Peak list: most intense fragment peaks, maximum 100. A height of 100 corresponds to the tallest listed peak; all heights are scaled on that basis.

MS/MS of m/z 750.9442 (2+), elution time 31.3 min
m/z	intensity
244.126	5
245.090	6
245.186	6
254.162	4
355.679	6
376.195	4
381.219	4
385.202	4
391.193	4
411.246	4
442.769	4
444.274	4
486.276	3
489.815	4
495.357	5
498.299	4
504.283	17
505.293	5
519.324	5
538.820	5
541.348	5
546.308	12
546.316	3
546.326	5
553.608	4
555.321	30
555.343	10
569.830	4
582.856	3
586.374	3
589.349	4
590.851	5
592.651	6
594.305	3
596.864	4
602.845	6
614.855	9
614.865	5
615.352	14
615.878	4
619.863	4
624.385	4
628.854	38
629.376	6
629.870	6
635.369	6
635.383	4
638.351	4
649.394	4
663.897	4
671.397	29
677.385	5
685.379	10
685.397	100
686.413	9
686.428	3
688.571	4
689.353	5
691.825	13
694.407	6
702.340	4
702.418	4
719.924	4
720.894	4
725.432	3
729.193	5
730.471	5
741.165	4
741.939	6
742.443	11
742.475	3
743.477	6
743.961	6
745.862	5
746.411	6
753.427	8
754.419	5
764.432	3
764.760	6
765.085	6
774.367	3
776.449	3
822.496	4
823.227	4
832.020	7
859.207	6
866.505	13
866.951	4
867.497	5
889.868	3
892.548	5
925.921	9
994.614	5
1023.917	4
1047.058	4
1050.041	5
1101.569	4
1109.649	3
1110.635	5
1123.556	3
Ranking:
- PRKIEEIKDFLL | high, 99%
Chemical formula: C70H117N17O19
Calculated mass: 1499.8712 Da
Error: +1.8 ppm
Explained intensity: 34%
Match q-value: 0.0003
Source protein: Large ribosomal subunit protein eL38 (Rpl38, Q9JJI8)
Protein positions: 2-13
Stretches of unproven order: K3-E5
Ions assigned: 245.186 is y2, 635.383 is y5, 702.418 is y11++, 254.162 is b2, 624.385 is b5, 753.427 is b6, 866.505 is b7, 994.614 is b8, 555.321 is b9++, 628.854 is b10++, 685.397 is b11++, 546.316 is b9-H2O++, 725.432 is a6, 741.939 is precursor-H2O++, 504.283 is IKDF internal

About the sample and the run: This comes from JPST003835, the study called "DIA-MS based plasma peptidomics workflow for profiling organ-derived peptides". The sample is from Mus musculus. Recorded for this sample: material: kidney; extract: endogenous peptide extract. The peptides under study were measured in the absence of a protease digestion step. Instrument | timsTOF HT.